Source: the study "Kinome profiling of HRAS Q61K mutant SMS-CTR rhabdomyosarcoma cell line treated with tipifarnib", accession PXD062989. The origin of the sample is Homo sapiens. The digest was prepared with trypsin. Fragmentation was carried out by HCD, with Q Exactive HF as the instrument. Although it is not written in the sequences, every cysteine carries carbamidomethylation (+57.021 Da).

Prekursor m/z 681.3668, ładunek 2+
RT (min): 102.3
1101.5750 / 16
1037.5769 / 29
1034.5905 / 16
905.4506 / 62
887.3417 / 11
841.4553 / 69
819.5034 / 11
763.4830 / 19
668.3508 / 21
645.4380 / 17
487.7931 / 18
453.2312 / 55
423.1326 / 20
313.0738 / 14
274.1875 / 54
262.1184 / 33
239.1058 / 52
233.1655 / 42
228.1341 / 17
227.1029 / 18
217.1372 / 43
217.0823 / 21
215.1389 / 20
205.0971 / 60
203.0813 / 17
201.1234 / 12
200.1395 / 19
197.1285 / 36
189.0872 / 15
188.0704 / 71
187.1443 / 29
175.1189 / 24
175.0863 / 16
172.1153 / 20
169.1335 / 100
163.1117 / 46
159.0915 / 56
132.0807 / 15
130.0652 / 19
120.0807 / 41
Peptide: FLPVPELM(ox)PFR, probability 45%; alternatively other, probability 55%
Labelled peaks: 120.0807 imm. F, 175.1189 y1, 233.1655 a2, 453.2312 y7++, 841.4553 y7-CH4SO, 905.4506 y7, 1037.5769 y9-CH4SO, 1101.5750 y9